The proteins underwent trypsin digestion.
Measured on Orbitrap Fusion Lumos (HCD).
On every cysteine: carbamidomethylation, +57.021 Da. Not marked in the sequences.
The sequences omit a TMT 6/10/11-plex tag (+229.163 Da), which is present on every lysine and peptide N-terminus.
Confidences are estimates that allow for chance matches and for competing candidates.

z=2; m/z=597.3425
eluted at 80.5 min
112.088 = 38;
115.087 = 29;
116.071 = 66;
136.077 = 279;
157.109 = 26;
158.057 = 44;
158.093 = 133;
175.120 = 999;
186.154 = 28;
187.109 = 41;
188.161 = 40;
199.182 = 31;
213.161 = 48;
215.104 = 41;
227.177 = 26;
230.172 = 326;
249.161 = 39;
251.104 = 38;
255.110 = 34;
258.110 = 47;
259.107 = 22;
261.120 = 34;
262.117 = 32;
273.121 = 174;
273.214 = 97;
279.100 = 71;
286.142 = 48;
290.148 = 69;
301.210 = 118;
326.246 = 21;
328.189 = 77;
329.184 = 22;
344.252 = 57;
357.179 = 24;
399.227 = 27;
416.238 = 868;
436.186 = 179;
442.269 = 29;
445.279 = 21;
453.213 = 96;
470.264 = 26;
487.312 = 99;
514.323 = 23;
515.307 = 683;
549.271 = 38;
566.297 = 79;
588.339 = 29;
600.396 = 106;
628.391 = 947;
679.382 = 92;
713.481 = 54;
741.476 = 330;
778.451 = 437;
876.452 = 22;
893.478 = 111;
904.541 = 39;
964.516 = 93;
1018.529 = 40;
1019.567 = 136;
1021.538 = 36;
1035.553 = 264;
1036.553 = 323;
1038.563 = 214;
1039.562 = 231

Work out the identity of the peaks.
112.088  immonium R-NH3
136.077  immonium Y
157.109  y1-H2O
158.093  y1-NH3
175.120  y1
187.109  internal DV-CO
199.182  internal LI-CO
213.161  internal VL
215.104  internal DV
227.177  internal LI
230.172  tag ion
251.104  internal YD-CO
273.121  y2-NH3
273.214  a1
279.100  internal YD
290.148  y2
301.210  b1
326.246  internal VLI
328.189  internal DVL
416.238  b2
436.186  y3-NH3
453.213  y3
487.312  a3
515.307  b3
549.271  y4-NH3
566.297  y4
588.339  precursor-H2O²⁺
600.396  a4
628.391  b4
679.382  y5
713.481  a5
741.476  b5
778.451  y6
876.452  y7-NH3
893.478  y7
904.541  b6
1019.567  b7

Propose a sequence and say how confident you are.
ADVLIYDR - almost certain

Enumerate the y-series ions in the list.
y1, y2, y3, y4, y5, y6 and y7.

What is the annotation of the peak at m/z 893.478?
The peak at m/z 893.478 belongs to y7, i.e. the last 7 residues (DVLIYDR), charge 1+.

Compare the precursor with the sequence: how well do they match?
Expected m/z 597.3400; deviation +4.2 ppm.